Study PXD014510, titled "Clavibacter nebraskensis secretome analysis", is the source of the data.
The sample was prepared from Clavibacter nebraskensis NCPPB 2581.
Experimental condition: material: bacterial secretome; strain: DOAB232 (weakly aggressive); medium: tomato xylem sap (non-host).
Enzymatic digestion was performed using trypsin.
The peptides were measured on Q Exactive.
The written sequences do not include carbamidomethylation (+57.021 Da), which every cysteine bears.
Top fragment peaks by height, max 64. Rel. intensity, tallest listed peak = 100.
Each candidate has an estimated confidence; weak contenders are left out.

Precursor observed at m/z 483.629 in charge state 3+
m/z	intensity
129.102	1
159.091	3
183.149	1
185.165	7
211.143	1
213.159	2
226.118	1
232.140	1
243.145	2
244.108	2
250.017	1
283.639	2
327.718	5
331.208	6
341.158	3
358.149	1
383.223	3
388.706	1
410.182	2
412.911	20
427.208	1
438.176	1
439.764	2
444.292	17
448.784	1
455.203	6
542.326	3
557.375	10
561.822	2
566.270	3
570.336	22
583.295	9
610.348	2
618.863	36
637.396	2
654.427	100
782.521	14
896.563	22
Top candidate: LVPGWNKPIIVGR, probability 99%
Intensity explained: 93%
Cleavages seen: 9 of 12
Order taken from the database: L1-V2, G4-W5, G12-R13
Annotated peaks: W immonium at 159.091, internal PI-CO at 183.149, a2 at 185.165, internal PI at 211.143, b2 at 213.159, y2 at 232.140, internal NK at 243.145, internal GW at 244.108, y6 2+ at 327.718, y3 at 331.208, internal PGW at 341.158, internal GWN at 358.149, y11 3+ at 412.911, y4 at 444.292, y8 2+ at 448.784, internal PGWN at 455.203, y5 at 557.375, y10-NH3 2+ at 561.822, y10 2+ at 570.336, internal PGWNK at 583.295, y11-NH3 2+ at 610.348, y11 2+ at 618.863, y6-NH3 at 637.396, y6 at 654.427, y7 at 782.521, y8 at 896.563